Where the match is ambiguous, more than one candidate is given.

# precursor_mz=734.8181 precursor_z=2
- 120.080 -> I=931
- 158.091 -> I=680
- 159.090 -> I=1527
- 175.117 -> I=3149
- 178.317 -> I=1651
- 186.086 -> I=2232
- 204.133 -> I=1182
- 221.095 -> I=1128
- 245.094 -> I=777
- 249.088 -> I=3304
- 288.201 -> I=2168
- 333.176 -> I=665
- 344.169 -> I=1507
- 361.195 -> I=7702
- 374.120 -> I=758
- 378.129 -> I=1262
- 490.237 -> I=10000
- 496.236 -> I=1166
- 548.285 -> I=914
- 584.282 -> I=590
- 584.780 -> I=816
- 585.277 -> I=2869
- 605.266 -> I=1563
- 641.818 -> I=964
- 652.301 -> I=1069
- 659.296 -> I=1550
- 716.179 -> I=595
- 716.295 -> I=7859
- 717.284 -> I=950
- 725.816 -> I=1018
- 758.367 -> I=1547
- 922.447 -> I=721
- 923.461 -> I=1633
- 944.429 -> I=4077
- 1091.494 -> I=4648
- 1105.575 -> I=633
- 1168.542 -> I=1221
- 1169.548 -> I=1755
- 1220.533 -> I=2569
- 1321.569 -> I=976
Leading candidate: M(ox)TEFGEVYYEGK (prob. 99%)
Mass error: -0.8 ppm | Intensity explained: 32% | Bonds covered: 9 of 11 | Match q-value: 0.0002 | Order taken from the database: G5-E6, G11-K12
Peak annotations: 120.080 is imm. F, 204.133 is y2, 221.095 is a2, 249.088 is b2, 333.176 is y3, 378.129 is b3, 496.236 is y4, 659.296 is y5, 725.816 is p-H2O(2+), 758.367 is y6, 944.429 is y8, 1091.494 is y9, 1220.533 is y10, 1321.569 is y11

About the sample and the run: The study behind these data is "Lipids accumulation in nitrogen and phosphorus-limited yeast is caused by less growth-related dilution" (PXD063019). The study covers Yarrowia lipolytica and Rhodotorula toruloides. The sample: strain: IFO0880; material: cells; method: label-free data-dependent acquisition, Orbitrap Fusion Lumos. Proteolysis: trypsin. For these spectra the fragmentation method was HCD.